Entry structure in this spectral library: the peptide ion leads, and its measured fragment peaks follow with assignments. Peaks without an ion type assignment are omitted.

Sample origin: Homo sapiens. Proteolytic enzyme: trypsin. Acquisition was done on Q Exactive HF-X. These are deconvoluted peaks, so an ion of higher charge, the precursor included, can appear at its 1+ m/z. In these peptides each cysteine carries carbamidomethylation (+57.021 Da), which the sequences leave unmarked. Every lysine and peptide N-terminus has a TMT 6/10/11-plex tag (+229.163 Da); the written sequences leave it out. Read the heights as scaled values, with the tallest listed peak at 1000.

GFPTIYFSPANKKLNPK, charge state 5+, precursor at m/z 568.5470
2207.3604 : 30 "y13"
2094.2754 : 478 "y12"
2077.2529 : 47 "y12-NH3"
1931.2103 : 625 "y11"
1914.1895 : 58 "y11-NH3"
1784.1416 : 792 "y10"
1766.1202 : 70 "y10-H2O"
1697.1091 : 1000 "y9"
1680.0856 : 28 "y9-NH3"
1600.0587 : 81 "y8"
1529.0190 : 96 "y7"
1057.7159 : 66 "y5"
997.6574 : 67 "int(PANKK)"
908.5110 : 76 "b6"
745.4468 : 302 "b5"
727.4352 : 95 "b5-H2O"
717.4519 : 146 "a5"
700.4575 : 43 "y4"
632.3625 : 554 "b4"
614.3517 : 448 "b4-H2O"
604.3674 : 147 "a4"
587.3729 : 99 "y3"
531.3141 : 60 "b3"
473.3299 : 389 "y2"
434.2614 : 646 "b2"
406.2663 : 200 "a2"
376.2767 : 121 "y1"
311.1399 : 57 "int(YF)"
287.1925 : 141 "b1"
283.1451 : 175 "int(YF-CO)"
230.1710 : 427 "intact tag"
136.0761 : 869 "Y immonium"
120.0811 : 373 "F immonium"
Posterior probability: 0.99

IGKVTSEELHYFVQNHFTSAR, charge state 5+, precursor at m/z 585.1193
1863.0479 : 54 "b12"
1835.0529 : 29 "a12"
1715.9775 : 121 "b11"
1687.9841 : 37 "a11"
1552.9137 : 315 "b10"
1524.9170 : 96 "a10"
1415.8545 : 460 "b9"
1387.8597 : 80 "a9"
1369.6688 : 30 "y11"
1302.7704 : 695 "b8"
1274.7750 : 208 "a8"
1206.6051 : 56 "y10"
1173.7274 : 279 "b7"
1145.7324 : 97 "a7"
1059.5372 : 42 "y9"
1044.6842 : 69 "b6"
960.4656 : 45 "y8"
957.6528 : 45 "b5"
943.4418 : 52 "y8-NH3"
856.6045 : 35 "b4"
832.4086 : 43 "y7"
757.5346 : 39 "b3"
718.3649 : 95 "y6"
581.3062 : 216 "y5"
434.2368 : 217 "y4"
333.1888 : 49 "y3"
311.1397 : 69 "int(YF)"
301.1302 : 46 "int(HY)"
283.1449 : 95 "int(YF-CO)"
273.1353 : 48 "int(HY-CO)"
251.1510 : 33 "int(LH)"
230.1709 : 203 "intact tag"
175.1194 : 98 "y1"
158.0928 : 35 "y1-NH3"
136.0760 : 131 "Y immonium"
120.0810 : 145 "F immonium"
110.0715 : 1000 "H immonium"
102.0551 : 48 "E immonium"
101.0712 : 30 "Q immonium"
Posterior probability: 0.99